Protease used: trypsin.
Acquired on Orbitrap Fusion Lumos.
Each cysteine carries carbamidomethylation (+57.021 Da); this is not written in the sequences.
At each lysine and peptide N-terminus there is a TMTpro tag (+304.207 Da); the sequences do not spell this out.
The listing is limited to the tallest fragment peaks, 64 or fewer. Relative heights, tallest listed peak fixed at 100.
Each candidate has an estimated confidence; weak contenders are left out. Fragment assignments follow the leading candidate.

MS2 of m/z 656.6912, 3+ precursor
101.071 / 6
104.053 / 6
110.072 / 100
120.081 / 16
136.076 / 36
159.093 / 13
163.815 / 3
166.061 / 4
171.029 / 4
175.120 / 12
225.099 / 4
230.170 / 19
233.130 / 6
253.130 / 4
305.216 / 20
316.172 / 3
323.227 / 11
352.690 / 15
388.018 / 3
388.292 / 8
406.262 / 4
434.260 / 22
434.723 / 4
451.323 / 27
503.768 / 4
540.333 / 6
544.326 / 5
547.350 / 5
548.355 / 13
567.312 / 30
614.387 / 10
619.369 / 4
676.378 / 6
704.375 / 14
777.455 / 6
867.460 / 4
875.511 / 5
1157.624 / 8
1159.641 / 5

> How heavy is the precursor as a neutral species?
It is 1967.052 Da, since (m/z − 1.00728) × 3 gives that value.

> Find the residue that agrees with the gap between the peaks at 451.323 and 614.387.
The spacing comes out at 163.064. That corresponds to tyrosine (Y), residue mass 163.063.

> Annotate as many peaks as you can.
y1+ at 451.32, y2+ at 614.39, y3+ at 777.46, b2+ at 567.31, b3+ at 704.38, b3++ at 352.69, a3+ at 676.38, Imm-H at 110.07, Imm-F at 120.08, Imm-Y at 136.08, whole tag at 305.22

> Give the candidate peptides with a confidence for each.
FDHYLNPYYK [95%]

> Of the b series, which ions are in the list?
b2 and b3.